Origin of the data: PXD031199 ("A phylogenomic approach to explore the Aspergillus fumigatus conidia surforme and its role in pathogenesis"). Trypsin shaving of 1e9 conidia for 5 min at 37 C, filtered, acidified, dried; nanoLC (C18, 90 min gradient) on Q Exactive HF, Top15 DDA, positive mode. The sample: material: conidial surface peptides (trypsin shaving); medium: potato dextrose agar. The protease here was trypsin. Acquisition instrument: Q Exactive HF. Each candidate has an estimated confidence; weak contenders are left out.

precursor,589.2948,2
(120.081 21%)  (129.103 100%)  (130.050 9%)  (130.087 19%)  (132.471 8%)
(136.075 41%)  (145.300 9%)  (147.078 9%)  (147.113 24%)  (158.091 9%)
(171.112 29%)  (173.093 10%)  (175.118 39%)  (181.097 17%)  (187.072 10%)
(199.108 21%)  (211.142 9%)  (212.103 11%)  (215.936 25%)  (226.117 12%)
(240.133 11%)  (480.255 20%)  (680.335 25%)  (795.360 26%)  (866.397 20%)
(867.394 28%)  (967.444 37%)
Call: IPTADAEAYAR
Confidence: confident
Theoretical neutral mass: 1176.5775 Da
Mass error: -2.1 ppm
Explained intensity: 38%
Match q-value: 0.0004
Measured neutral mass: 1176.575 Da
Specificity: one end was not made by the enzyme
Residues whose order the peaks leave open: I1-P2, A6-E7, A8-A10
Fragment annotation: Imm-Y (136.075), y1-NH3 (158.091), y1 (175.118), b2 (211.142), y4 (480.255), y6 (680.335), y7 (795.360), y8 (866.397), y9 (967.444)